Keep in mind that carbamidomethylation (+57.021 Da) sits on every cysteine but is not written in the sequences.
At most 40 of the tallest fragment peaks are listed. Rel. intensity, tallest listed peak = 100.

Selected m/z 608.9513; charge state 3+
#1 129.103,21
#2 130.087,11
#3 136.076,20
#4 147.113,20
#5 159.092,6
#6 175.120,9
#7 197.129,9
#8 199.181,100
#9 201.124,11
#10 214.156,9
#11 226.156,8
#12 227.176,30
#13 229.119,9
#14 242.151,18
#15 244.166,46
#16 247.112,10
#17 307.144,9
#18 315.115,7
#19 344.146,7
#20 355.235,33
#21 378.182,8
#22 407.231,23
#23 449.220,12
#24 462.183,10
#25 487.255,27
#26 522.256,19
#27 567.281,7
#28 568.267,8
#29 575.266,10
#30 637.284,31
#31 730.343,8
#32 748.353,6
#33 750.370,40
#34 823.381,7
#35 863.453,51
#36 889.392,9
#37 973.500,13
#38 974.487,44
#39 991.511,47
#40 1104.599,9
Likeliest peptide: PGCFIAGADINM(ox)LAACK, probability 90%
Modified residues: oxidation on M12; Precursor mass error: -2.6 ppm; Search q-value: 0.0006; Source protein: Trifunctional enzyme subunit alpha, mitochondrial (HADHA, P40939); Protein's organism: Homo sapiens; Order taken from the database: P1-C3, A6-D9, N11-L13
Identified fragments:
m/z 129.103: y1-18
m/z 147.113: y1
m/z 449.220: y4
m/z 130.087: y1-17
m/z 462.183: b4
m/z 575.266: b5
m/z 889.392: b9
m/z 307.144: y2
m/z 378.182: y3
m/z 315.115: b3
m/z 823.381: y7

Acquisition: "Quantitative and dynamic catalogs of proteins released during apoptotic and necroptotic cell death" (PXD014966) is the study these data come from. Source species: Homo sapiens. Conditions of this sample: time: 7 h; method: label-free. The proteins had been digested by trypsin. Fragmented by HCD.